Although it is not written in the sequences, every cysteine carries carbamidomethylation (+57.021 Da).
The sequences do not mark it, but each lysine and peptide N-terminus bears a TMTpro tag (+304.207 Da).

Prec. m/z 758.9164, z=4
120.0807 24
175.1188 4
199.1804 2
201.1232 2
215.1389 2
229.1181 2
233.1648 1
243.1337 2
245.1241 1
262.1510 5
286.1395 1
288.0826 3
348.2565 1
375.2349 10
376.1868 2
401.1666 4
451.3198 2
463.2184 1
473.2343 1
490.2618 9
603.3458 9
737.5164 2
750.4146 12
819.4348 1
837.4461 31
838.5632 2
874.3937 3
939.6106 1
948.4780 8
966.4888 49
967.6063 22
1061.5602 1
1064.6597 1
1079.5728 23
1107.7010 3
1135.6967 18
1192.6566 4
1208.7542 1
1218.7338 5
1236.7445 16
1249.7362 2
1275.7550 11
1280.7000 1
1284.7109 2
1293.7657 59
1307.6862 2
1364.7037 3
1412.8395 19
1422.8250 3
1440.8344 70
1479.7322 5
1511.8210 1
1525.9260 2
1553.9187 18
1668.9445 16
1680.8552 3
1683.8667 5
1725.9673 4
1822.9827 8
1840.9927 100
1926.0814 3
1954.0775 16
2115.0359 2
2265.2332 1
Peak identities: 175.12 (y_1 +R); 262.15 (y_2 +S); 375.23 (y_3 +I); 490.26 (y_4 +D); 603.35 (y_5 +L); 750.41 (y_6 +F); 837.45 (y_7 +S); 966.49 (y_8 +E); 1079.57 (y_9 +I); 1192.66 (y_10 +L); 1307.69 (y_11 +D); 1364.70 (y_12 +G); 1479.73 (y_13 +D); 737.52 (b_1 +K); 838.56 (b_2 +T); 967.61 (b_3 +E); 1064.66 (b_4 +P); 1135.70 (b_5 +A); 1236.74 (b_6 +T); 1293.77 (b_7 +G); 1440.83 (b_8 +F); 1553.92 (b_9 +I); 1668.94 (b_10 +D); 1725.97 (b_11 +G); 1840.99 (b_12 +D); 1954.08 (b_13 +L); 245.12 (y_2-NH3); 473.23 (y_4-NH3); 819.43 (y_7-H2O); 948.48 (y_8-H2O); 1061.56 (y_9-H2O); 1218.73 (b_6-H2O); 1275.76 (b_7-H2O); 1422.83 (b_8-H2O); 1822.98 (b_12-H2O); 2265.23 (b_16-H2O); 939.61 (a_3); 1107.70 (a_5); 1208.75 (a_6); 1412.84 (a_8); 1525.93 (a_9); 1926.08 (a_13); 201.12 (IS internal); 215.14 (IE-CO internal); 229.12 (ID internal); 243.13 (IE internal); 286.14 (IDG internal); 288.08 (DGD internal); 376.19 (FID internal); 401.17 (IDGD internal); 463.22 (SFLD internal); 120.08 (imm. F)
Proposed peptides:
1) KTEPATGFIDGDLIESFLDISR: high
Modifications: only the fixed ones
Calculated mass: 3031.6363 Da
Precursor error: +0.1 ppm
Share of listed intensity explained: 96%
Bond coverage: 21 of 21
Source protein: DNA damage-binding protein 1 (Ddb1, Q9ESW0)
Taxon: Rattus norvegicus
Precursor neutral mass: 3031.636 Da
Residues the ladder does not order: none

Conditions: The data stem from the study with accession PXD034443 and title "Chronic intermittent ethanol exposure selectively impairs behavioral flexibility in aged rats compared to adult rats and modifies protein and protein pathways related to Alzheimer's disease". The sample material stems from Rattus norvegicus. The sample: material: hippocampus; time: aged (70 weeks old at start); tmt mix: ethanol gavage and water gavage rats; fraction: 6. The digest was prepared with trypsin. MS instrument: Q Exactive HF.